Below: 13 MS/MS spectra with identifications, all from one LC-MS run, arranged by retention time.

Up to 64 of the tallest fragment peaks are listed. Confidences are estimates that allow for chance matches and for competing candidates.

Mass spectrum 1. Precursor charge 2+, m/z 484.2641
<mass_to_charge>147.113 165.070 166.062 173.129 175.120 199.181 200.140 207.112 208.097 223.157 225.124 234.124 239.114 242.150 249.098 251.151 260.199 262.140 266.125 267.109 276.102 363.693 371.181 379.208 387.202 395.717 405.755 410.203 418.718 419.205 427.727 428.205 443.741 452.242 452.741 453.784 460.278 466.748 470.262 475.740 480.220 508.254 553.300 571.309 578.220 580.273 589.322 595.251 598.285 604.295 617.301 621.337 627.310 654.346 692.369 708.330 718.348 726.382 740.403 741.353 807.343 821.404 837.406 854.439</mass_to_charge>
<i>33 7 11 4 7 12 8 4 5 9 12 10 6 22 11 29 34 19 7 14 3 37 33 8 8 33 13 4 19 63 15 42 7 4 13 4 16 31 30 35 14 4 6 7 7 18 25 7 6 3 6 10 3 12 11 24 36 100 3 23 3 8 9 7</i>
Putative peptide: LQHEAELK - secure, 99%
Share of listed intensity explained: 46%
Fragment ions: y1 = 147.11, y2 = 260.20, y4 = 460.28, y5 = 589.32, y6 = 726.38, y6^2 = 363.69, y7 = 854.44, y7^2 = 427.73, b2 = 242.15, b3 = 379.21, b4 = 508.25, b6 = 708.33, b7 = 821.40, y5-18 = 571.31, y7-17 = 837.41, y7-18^2 = 418.72, y7-17^2 = 419.21, b2-17 = 225.12, int HE-28 = 239.11, int HE-18 = 249.10, int QH = 266.13, int HE = 267.11

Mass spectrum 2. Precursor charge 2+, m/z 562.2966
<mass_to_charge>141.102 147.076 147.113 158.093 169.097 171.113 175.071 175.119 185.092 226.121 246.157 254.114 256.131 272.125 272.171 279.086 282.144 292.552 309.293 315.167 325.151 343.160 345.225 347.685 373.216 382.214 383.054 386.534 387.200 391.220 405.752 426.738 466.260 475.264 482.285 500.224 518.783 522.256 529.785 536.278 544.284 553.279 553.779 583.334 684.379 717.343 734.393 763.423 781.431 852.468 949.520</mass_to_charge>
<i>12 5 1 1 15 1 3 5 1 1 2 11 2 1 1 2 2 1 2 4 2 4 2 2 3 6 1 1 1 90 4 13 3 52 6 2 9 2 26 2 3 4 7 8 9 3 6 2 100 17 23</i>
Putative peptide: SSPAPTTHVAR - secure, 99%
Share of listed intensity explained: 86%
Fragment ions: y1 = 175.12, y2 = 246.16, y3 = 345.23, y4 = 482.29, y5 = 583.33, y6 = 684.38, y7 = 781.43, y7^2 = 391.22, y8 = 852.47, y8^2 = 426.74, y9 = 949.52, y9^2 = 475.26, y10^2 = 518.78, b2 = 175.07, b3 = 272.13, b4 = 343.16, y1-17 = 158.09, y7-18 = 763.42, y7-18^2 = 382.21, y9-18^2 = 466.26, b3-18 = 254.11, b4-18 = 325.15, a2 = 147.08, a4 = 315.17, p-17^2 = 553.78, int PA-28 = 141.10, int PA = 169.10, int VA = 171.11, int SP = 185.09, int SPA = 256.13

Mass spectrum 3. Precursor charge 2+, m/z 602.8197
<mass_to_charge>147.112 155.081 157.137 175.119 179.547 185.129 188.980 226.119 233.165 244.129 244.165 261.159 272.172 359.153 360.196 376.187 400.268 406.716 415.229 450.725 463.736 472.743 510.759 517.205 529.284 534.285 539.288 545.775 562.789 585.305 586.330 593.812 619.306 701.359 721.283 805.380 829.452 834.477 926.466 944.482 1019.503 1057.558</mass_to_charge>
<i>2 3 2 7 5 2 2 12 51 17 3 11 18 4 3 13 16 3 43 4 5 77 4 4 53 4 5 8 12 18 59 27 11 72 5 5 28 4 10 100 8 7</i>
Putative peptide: FLDKDGEKPR - secure, 99%
Share of listed intensity explained: 85%
Fragment ions: y1 = 175.12, y2 = 272.17, y3 = 400.27, y5 = 586.33, y6 = 701.36, y7 = 829.45, y7^2 = 415.23, y8 = 944.48, y8^2 = 472.74, y9 = 1057.56, y9^2 = 529.28, b2 = 261.16, b3 = 376.19, b5 = 619.31, y7-17^2 = 406.72, y8-18 = 926.47, y8-18^2 = 463.74, a2 = 233.17, p-18^2 = 593.81, int DK = 244.13, int DKD = 359.15

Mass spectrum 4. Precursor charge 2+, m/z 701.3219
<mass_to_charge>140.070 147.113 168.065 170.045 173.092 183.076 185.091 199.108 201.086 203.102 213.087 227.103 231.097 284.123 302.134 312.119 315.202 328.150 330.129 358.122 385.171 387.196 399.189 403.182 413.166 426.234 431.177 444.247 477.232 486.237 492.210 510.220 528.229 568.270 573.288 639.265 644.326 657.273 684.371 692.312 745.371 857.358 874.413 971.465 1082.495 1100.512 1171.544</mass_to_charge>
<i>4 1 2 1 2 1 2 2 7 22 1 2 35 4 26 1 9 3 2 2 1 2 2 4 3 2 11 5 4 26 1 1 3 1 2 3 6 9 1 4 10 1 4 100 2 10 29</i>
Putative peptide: TEAEPETAEEPAK - secure, 99%
Share of listed intensity explained: 95%
Fragment ions: y1 = 147.11, y3 = 315.20, y4 = 444.25, y5 = 573.29, y6 = 644.33, y7 = 745.37, y8 = 874.41, y9 = 971.47, y9^2 = 486.24, y10 = 1100.51, y11 = 1171.54, b2 = 231.10, b3 = 302.13, b4 = 431.18, b5 = 528.23, b6 = 657.27, y4-18 = 426.23, y9-18^2 = 477.23, y10-18 = 1082.50, b2-18 = 213.09, b3-18 = 284.12, b4-18 = 413.17, b5-18 = 510.22, b6-18 = 639.27, a2 = 203.10, a4 = 403.18, p-18^2 = 692.31, int TA = 173.09, int EA-18 = 183.08, int EP-28 = 199.11, int EA = 201.09, int EP = 227.10, int EAE-18 = 312.12, int PET = 328.15, int EAE = 330.13, int PETA = 399.19

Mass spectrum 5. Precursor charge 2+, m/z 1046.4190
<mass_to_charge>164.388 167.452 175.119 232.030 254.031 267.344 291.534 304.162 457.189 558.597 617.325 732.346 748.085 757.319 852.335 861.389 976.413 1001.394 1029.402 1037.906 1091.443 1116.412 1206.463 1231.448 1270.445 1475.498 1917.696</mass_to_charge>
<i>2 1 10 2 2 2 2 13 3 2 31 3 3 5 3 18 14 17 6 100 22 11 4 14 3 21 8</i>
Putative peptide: NQENRDEDDDEDALEER - secure, 99%
Share of listed intensity explained: 91%
Fragment ions: y1 = 175.12, y2 = 304.16, y5 = 617.33, y6 = 732.35, y7 = 861.39, y8 = 976.41, y9 = 1091.44, y10 = 1206.46, b6 = 757.32, b8 = 1001.39, b9 = 1116.41, b10 = 1231.45, b12 = 1475.50, b16 = 1917.70, y14-17^2 = 852.34, p-17^2 = 1037.91

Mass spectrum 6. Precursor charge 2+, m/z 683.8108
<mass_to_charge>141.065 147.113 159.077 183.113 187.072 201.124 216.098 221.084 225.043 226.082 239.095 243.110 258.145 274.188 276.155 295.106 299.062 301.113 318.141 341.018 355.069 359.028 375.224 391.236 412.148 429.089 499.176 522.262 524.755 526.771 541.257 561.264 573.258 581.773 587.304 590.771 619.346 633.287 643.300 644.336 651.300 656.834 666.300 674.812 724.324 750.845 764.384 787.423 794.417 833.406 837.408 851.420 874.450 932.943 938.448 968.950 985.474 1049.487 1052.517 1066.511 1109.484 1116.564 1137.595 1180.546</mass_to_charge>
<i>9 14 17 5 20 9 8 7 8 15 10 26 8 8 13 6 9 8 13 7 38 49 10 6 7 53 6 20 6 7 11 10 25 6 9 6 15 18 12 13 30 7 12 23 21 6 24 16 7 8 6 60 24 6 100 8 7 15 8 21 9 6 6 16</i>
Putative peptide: GENQSSLEM[Oxidation]VEK - secure, 99%
Share of listed intensity explained: 56%
Fragment ions: y1 = 147.11, y2 = 276.16, y3 = 375.22, y4 = 522.26, y5 = 651.30, y6 = 764.38, y7 = 851.42, y8 = 938.45, y9 = 1066.51, y10 = 1180.55, y10^2 = 590.77, b2 = 187.07, b3 = 301.11, y2-18 = 258.15, y5-64 = 587.30, y5-18 = 633.29, y7-64 = 787.42, y7-18 = 833.41, y8-64 = 874.45, y9-17 = 1049.49, y9-18^2 = 524.76, y10-18^2 = 581.77, b4-17 = 412.15, b5-17 = 499.18, a2 = 159.08, p-18^2 = 674.81, int SL-18 = 183.11, int SL = 201.12, int QS = 216.10, int NQ = 243.11

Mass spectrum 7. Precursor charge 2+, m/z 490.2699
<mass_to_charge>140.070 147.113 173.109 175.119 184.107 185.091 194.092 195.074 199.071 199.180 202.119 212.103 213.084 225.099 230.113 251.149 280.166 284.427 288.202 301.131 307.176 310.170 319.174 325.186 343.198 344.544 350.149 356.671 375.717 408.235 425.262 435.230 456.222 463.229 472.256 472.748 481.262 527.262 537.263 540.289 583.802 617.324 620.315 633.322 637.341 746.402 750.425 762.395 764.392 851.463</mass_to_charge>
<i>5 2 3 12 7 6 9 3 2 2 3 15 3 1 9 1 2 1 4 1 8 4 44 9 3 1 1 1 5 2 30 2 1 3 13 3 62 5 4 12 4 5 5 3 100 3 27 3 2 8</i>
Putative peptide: QTLPDHLR - secure, 99%
Share of listed intensity explained: 76%
Fragment ions: y1 = 175.12, y2 = 288.20, y3 = 425.26, y4 = 540.29, y5 = 637.34, y5^2 = 319.17, y6 = 750.43, y6^2 = 375.72, b2 = 230.11, b3 = 343.20, y3-17 = 408.24, y5-17 = 620.32, y5-18^2 = 310.17, b2-18 = 212.10, b3-18 = 325.19, b5-18 = 537.26, a2 = 202.12, p-18^2 = 481.26, int HL = 251.15, int PDH = 350.15, int LPDH = 463.23

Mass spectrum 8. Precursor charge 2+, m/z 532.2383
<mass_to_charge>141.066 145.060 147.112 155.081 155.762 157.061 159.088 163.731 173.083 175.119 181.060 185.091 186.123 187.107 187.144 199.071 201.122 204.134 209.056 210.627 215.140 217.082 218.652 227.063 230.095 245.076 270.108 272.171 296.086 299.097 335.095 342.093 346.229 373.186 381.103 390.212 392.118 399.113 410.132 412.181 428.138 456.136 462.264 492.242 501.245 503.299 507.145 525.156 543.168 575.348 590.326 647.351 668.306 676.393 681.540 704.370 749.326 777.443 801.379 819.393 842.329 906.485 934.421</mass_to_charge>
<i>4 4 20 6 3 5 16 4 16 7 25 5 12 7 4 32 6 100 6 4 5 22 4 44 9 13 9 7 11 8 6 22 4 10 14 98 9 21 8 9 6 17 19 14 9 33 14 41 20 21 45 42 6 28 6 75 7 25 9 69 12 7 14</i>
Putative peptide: EDDGGSLWGK - secure, 99%
Share of listed intensity explained: 62%
Fragment ions: y1 = 147.11, y2 = 204.13, y3 = 390.21, y4 = 503.30, y5 = 590.33, y6 = 647.35, y7 = 704.37, y8 = 819.39, y9 = 934.42, b2 = 245.08, y2-18 = 186.12, y2-17 = 187.11, y3-17 = 373.19, y8-18 = 801.38, b2-18 = 227.06, b3-18 = 342.09, b4-18 = 399.11, b5-18 = 456.14, b6-18 = 543.17, b8-18 = 842.33, a2 = 217.08, int GS = 145.06, int SL = 201.12

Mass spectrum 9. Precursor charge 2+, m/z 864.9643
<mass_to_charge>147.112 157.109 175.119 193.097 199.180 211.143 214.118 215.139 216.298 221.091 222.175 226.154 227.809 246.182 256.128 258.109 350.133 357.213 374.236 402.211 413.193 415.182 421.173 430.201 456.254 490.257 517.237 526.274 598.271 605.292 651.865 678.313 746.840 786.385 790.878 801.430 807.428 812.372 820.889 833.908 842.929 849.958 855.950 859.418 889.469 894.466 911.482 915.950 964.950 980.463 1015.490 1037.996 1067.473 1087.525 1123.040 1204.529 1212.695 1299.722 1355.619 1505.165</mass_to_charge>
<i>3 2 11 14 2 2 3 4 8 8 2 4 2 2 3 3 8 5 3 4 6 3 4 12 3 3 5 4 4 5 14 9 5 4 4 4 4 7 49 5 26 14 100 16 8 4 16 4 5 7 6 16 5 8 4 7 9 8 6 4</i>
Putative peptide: RGSESPLLAPVSTSATR - probable, 90%
Share of listed intensity explained: 36%
Fragment ions: y1 = 175.12, y9 = 889.47, y12 = 1212.70, y13 = 1299.72, b4 = 430.20, b5 = 517.24, b9 = 911.48, b9^2 = 456.25, y1-18 = 157.11, y6-17 = 605.29, b9-17 = 894.47, a4 = 402.21, p-18^2 = 855.95

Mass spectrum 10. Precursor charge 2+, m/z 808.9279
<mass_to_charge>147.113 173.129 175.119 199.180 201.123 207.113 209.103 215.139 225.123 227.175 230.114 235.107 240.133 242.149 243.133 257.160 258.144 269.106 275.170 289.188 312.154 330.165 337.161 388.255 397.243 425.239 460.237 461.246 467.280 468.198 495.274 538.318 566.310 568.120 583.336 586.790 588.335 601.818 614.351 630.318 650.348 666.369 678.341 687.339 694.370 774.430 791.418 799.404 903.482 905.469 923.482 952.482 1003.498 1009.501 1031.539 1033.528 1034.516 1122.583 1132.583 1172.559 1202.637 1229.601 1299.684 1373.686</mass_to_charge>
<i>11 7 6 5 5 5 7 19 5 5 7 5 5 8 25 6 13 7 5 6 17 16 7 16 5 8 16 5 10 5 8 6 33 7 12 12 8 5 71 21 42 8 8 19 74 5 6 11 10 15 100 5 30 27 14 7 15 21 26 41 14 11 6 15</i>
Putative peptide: LLMHAQPPDPELQK - secure, 99%
Share of listed intensity explained: 59%
Fragment ions: y1 = 147.11, y2 = 275.17, y3 = 388.26, y5 = 614.35, y8 = 923.48, y10 = 1122.58, y11^2 = 630.32, b2 = 227.18, b4 = 495.27, b5 = 566.31, b6 = 694.37, b7 = 791.42, b9 = 1003.50, b11 = 1229.60, y2-18 = 257.16, y2-17 = 258.14, y8-18 = 905.47, y9-18 = 1033.53, y9-17 = 1034.52, a2 = 199.18, a4 = 467.28, a5 = 538.32, a6 = 666.37, int HA = 209.10, int EL-28 = 215.14, int EL-18 = 225.12, int LQ = 242.15, int EL = 243.13, int MH = 269.11, int HAQ = 337.16, int MHAQ = 468.20

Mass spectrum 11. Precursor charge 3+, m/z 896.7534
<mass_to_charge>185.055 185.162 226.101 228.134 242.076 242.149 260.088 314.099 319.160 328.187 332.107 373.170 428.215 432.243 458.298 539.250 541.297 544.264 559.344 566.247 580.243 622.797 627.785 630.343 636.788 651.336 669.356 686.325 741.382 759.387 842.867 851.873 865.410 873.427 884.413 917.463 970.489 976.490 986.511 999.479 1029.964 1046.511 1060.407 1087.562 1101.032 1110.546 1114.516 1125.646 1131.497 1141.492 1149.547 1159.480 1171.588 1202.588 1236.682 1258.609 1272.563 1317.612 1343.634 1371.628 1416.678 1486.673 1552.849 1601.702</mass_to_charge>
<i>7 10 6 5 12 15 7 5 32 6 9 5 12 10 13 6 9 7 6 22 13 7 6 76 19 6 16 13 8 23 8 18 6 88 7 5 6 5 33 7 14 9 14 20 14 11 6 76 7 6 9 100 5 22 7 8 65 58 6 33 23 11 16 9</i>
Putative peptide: DSGLDEDRDGVLVDDTLNEPTIGDK - secure, 99%
Share of listed intensity explained: 73%
Fragment ions: y3 = 319.16, y4 = 432.24, y6 = 630.34, y7 = 759.39, y8 = 873.43, y9 = 986.51, y10 = 1087.56, y11 = 1202.59, y12 = 1317.61, y13 = 1416.68, y20^2 = 1101.03, b3 = 260.09, b4 = 373.17, b10 = 1060.41, b11 = 1159.48, b11^2 = 580.24, b12 = 1272.56, b12^2 = 636.79, b13 = 1371.63, b13^2 = 686.33, b14 = 1486.67, b15 = 1601.70, b16^2 = 851.87, b19^2 = 1029.96, y7-18 = 741.38, y8-18^2 = 428.22, y18-17^2 = 970.49, y21-18^2 = 1149.55, b2-18 = 185.06, b3-18 = 242.08, b12-18^2 = 627.79, b16-18^2 = 842.87, a13 = 1343.63, int LN = 228.13, int DDT-18 = 314.10, int LVD = 328.19, int DDT = 332.11
Likely co-fragmented peptide: LQGEIQPQLEVTPITK (2+), giving b2 = 242.15, y4 = 458.30, b5 = 541.30, y5 = 559.34, b6 = 669.36, y10 = 1125.65, y14 = 1552.85

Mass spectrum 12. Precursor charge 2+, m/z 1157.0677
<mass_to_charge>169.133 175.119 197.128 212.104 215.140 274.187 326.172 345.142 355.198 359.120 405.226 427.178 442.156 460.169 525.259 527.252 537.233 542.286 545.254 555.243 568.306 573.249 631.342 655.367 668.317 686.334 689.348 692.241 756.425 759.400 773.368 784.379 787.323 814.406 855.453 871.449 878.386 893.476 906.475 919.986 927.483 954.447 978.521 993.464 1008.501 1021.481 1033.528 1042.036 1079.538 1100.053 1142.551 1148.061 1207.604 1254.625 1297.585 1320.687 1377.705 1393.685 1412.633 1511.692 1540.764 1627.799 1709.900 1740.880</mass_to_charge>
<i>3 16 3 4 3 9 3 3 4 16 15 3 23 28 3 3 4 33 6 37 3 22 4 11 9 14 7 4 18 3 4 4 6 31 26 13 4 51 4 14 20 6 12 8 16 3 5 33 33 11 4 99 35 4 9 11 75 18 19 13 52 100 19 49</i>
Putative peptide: DDQTLLSYGLQADHTIHMVR - secure, 99%
Share of listed intensity explained: 79%
Fragment ions: y1 = 175.12, y2 = 274.19, y3 = 405.23, y4 = 542.29, y5 = 655.37, y6 = 756.43, y7 = 893.48, y8 = 1008.50, y9 = 1079.54, y10 = 1207.60, y11 = 1320.69, y12 = 1377.71, y12^2 = 689.35, y13 = 1540.76, y14 = 1627.80, y14^2 = 814.41, y15 = 1740.88, y16^2 = 927.48, y18^2 = 1042.04, b3 = 359.12, b4 = 460.17, b5 = 573.25, b6 = 686.33, b7 = 773.37, y4-17 = 525.26, y18-17^2 = 1033.53, b4-18 = 442.16, b5-18 = 555.24, b6-18 = 668.32, a5 = 545.25, p-18^2 = 1148.06, int TL-18 = 197.13, int TL = 215.14, int DQT = 345.14

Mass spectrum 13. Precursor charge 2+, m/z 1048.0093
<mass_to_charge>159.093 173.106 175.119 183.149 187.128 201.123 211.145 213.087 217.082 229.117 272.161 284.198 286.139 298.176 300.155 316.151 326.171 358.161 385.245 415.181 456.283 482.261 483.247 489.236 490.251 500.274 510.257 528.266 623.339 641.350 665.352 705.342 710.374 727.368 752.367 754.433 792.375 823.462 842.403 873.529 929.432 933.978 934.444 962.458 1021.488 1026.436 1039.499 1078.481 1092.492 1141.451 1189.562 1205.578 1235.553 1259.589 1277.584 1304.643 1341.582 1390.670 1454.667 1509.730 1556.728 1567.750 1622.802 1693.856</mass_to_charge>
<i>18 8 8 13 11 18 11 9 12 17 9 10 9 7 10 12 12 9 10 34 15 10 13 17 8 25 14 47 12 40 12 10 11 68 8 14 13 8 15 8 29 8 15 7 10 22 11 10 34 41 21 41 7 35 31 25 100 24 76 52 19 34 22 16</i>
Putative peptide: DLEGLLLSLDSM[Oxidation]SSQDVEK - secure, 99%
Share of listed intensity explained: 46%
Fragment ions: y4 = 490.25, y6 = 705.34, y7 = 792.38, y9 = 1026.44, y12 = 1341.58, y13 = 1454.67, y14 = 1567.75, b2 = 229.12, b3 = 358.16, b4 = 415.18, b5 = 528.27, b6 = 641.35, b7 = 754.43, b13 = 1390.67, y12-64 = 1277.58, b5-18 = 510.26, b6-18 = 623.34, b8-18 = 823.46, a2 = 201.12, a5 = 500.27, p-17^2 = 1039.50, int GLL = 284.20, int LEG = 300.16, int SLD = 316.15

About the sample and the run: Sample species: Arabidopsis thaliana. Affinity purification coupled to mass spectrometry in Arabidopsis cell suspension cultures was used to define the composition of the outer kinetochore KMN complex in plants. DSN1, CSM1 (N- and C-terminal GSrhino fusions) and KNL1 (N-terminal fusion) served as baits, each purified in triplicate. Interactors were filtered against a large control AP-MS dataset of non-related baits. Arabidopsis cell cultures expressing GSrhino-tagged baits; GSrhino affinity pull-down, on-bead tryptic digestion; LC-MS/MS on Q Exactive; NSAF-based filtering against a control AP-MS dataset. Sample conditions: material: cell suspension culture; extract: GSrhino affinity purification, on-bead digest. The protease used was trypsin. Source instrument: Q Exactive.